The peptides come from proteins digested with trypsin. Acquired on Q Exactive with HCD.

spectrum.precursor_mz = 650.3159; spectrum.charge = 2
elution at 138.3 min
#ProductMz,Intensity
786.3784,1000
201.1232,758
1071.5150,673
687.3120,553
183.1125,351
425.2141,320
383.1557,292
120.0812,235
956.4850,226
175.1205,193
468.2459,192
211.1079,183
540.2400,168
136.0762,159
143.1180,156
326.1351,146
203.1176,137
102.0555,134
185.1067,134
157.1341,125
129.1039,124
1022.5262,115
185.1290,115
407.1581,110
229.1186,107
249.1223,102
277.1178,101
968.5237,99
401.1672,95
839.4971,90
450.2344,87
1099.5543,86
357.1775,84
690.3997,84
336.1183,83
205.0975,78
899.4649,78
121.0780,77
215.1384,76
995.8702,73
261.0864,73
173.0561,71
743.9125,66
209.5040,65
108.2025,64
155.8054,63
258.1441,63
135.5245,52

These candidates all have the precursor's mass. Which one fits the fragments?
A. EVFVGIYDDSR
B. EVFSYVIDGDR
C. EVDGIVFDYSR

Option: C; peptide: EVDGIVFDYSR. Ion matches (b and y): 3 for A, 3 for B and 11 for C.

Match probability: 99%
Explained peaks: 786.3784: y6; 201.1232: a2; 1071.5150: y9; 687.3120: y5; 425.2141: y3; 383.1557: b4-18; 120.0812: Imm-F; 956.4850: y8; 175.1205: y1; 211.1079: b2-18; 540.2400: y4; 136.0762: Imm-Y; 326.1351: b3-18; 102.0555: a1; 229.1186: b2; 401.1672: b4; 450.2344: y7^2; 899.4649: y7; 173.0561: int. DG